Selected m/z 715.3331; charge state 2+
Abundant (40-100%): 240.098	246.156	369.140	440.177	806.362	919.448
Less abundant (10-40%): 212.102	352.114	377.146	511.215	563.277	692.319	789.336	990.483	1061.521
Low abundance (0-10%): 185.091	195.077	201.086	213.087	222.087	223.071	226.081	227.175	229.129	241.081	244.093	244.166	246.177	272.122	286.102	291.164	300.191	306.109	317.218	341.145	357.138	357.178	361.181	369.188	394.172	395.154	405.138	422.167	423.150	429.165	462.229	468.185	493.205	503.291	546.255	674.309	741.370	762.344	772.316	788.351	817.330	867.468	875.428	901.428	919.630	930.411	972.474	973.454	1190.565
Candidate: (-17.03)-QQEAAINETTDAR
ID confidence: 99%
Modified residues: cyclisation to pyroglutamate on the N-terminus
Calculated mass: 1428.6481 Da
Explained intensity: 90%
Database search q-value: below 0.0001
Stretches of unproven order: Q1-Q2, A12-R13
Peaks accounted for:
246.16: y2
361.18: y3
462.23: y4
563.28: y5
692.32: y6
806.36: y7
919.45: y8
990.48: y9
1061.52: y10
1190.57: y11
240.10: b2
369.14: b3
440.18: b4
511.22: b5
229.13: y2-NH3
546.26: y5-NH3
674.31: y6-H2O
788.35: y7-H2O
789.34: y7-NH3
901.43: y8-H2O
972.47: y9-H2O
973.45: y9-NH3
222.09: b2-H2O
223.07: b2-NH3
352.11: b3-NH3
422.17: b4-H2O
423.15: b4-NH3
493.21: b5-H2O
212.10: a2
341.15: a3
201.09: internal-EA
226.08: internal-NE-H2O
244.09: internal-NE
272.12: internal-EAA
357.18: internal-INE

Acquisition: The sample was prepared from Leishmania mexicana MHOM/GT/2001/U1103. The sample: strain: MHOM/GT/2001/U1103 Cas9 T7; material: flagellar skeletons (axonemes) of promastigotes; genotype: parental (Cas9 T7); extract: detergent- and salt-insoluble flagellar skeleton fraction. Protease: trypsin. Spectra were acquired by HCD fragmentation; the instrument was Q Exactive.